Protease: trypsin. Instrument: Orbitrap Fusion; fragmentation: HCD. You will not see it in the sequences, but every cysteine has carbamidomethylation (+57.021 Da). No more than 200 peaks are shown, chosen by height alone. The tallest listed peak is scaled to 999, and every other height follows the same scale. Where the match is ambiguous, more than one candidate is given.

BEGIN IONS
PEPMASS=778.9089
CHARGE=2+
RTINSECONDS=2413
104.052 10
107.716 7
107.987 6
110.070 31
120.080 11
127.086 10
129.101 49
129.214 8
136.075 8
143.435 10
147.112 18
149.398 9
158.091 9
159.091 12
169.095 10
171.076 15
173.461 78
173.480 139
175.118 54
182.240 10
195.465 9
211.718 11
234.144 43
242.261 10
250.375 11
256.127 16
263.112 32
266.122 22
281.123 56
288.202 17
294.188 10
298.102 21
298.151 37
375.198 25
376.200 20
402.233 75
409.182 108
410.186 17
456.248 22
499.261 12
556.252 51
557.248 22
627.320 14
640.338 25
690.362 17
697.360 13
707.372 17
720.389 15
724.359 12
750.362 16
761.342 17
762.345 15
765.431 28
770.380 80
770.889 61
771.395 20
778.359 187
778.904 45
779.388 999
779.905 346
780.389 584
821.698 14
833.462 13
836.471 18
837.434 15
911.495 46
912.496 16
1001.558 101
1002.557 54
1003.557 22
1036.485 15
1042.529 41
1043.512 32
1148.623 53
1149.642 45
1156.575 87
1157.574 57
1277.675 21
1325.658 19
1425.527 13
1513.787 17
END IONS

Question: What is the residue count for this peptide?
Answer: 13 residues in total.

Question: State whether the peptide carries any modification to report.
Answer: Yes, report acetylation on the N-terminus.

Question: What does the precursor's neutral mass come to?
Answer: By the relation M = (m/z − 1.00728) × 2, M is 1555.803 Da.

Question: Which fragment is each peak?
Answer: imm. H 110.070, imm. F 120.080, y1-H2O 129.101, y1 147.112, b2-H2O 263.112, b2 281.123, b3 409.182, b3 iso1 410.186, b4 556.252, y12^2+ 707.372, y6 720.389, parent-NH3^2+ 770.380, parent^2+ 778.904, y7 833.462, b7 837.434, y9 1001.558, y9 iso1 1002.557, y9 iso2 1003.557, y10 1148.623

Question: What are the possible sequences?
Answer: [Acetyl]-THQFPALSTEQKK (99%)
Likely co-fragmented peptide: RPISADSAIMNPASK/2 at m/z 779.41, with y2 234.144, y4 402.233, b6 640.338, b9 911.495, b10 1042.529, b11 1156.575